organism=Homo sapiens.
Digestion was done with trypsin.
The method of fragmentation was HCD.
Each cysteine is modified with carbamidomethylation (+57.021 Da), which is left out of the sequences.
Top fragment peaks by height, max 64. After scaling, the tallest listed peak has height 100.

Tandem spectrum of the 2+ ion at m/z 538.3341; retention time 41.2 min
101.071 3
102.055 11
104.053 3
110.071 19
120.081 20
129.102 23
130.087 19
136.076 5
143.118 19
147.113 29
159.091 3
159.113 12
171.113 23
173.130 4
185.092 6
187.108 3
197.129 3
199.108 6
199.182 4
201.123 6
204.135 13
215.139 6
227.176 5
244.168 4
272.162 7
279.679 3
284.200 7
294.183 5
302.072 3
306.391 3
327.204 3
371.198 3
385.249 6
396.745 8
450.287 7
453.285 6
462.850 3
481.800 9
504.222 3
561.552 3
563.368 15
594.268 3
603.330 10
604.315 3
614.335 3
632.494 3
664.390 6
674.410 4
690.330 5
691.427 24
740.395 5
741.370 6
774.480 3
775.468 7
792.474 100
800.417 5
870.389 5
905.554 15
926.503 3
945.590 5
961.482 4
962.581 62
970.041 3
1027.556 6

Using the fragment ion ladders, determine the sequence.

For the precursor at m/z 538.3341 in charge state 2+, the neutral mass is 1074.654 Da.

y ions read from the C-terminal end; the starting point is water plus a proton (19.018):
y1 147.113: +128.095 = K
y2 294.183: +147.070 = F
y3 450.287: +156.104 = R
y4 563.368: +113.081 = L/I
y5 691.427: +128.059 = Q
y6 792.474: +101.047 = T
y7 905.554: +113.080 = L/I
y8 962.581: +57.027 = G
Step from the final y ion to the whole peptide (MH+): 113.08 = L/I

b ladder (N-terminus first), start = proton (1.007):
b2 171.113: +170.106 = a mass that would fit A + V, or G + L/I
b3 284.200: +113.087 = L/I
b4 385.249: +101.049 = T

The matching sequence is LGITQLRFK, which has a calculated mass of 1074.655 Da. The masses do not tell L from I, so that choice is not read from the ladders.

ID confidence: confident
Peaks accounted for: y1 +K at 147.113 | y2 +F at 294.183 | y3 +R at 450.287 | y4 +L at 563.368 | y5 +Q at 691.427 | y6 +T at 792.474 | y6(2+) at 396.745 | y7 +I at 905.554 | y7(2+) at 453.285 | y8 +G at 962.581 | y8(2+) at 481.800 | b2 +LG at 171.113 | b3 +I at 284.200 | b4 +T at 385.249 | y1-H2O at 129.102 | y1-NH3 at 130.087 | y5-NH3 at 674.410 | a2 at 143.118 | internal-IT-H2O at 197.129 | internal-IT at 215.139 | internal-GIT at 272.162 | imm. Q at 101.071 | imm. F at 120.081